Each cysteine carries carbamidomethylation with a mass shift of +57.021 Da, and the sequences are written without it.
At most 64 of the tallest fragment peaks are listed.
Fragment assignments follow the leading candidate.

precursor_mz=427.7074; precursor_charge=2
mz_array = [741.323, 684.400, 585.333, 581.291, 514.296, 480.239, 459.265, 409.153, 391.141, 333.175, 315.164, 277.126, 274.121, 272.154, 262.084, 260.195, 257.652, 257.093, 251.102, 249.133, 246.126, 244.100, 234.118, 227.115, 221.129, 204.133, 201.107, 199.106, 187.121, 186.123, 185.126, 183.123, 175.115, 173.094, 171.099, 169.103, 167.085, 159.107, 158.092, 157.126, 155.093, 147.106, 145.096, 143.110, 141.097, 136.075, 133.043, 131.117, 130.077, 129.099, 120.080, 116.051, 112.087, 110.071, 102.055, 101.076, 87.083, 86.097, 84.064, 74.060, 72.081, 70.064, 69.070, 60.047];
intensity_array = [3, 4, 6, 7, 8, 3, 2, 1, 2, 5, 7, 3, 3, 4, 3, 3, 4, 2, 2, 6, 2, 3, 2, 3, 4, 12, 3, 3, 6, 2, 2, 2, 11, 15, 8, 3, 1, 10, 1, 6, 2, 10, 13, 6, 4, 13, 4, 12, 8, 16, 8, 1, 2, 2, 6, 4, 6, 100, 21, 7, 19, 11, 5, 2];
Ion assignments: y2 = 204.133, y3 = 333.175, y4 = 480.239, y5 = 581.291, y6 = 741.323, b2 = 274.121, y2-H2O = 186.123, y3-H2O = 315.164, a2 = 246.126, internal CTF-H2O = 391.141, internal CTF = 409.153, imm T = 74.060, imm L/I = 86.097, imm E = 102.055, imm F = 120.080, imm C(cam) = 133.043
Candidate: ICTFEGK
Match confidence: 0.99
Lower-ranked matches: none found
Precursor error: -0.2 ppm; Bonds covered: 5 of 6; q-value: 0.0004; Source protein: EPM2A-interacting protein 1 (Epm2aip1, Q8VEH5); Residues: 413-419; Protein's organism: Mus musculus; Neutral mass: 853.400 Da; Order not shown by the fragments: G6-K7

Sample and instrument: This sample is of Mus musculus origin. Conditions of this sample: extract: anti-Kv1.2 immunoprecipitate (CHAPS-solubilised). The digest was prepared with trypsin. Instrument of acquisition: Q Exactive.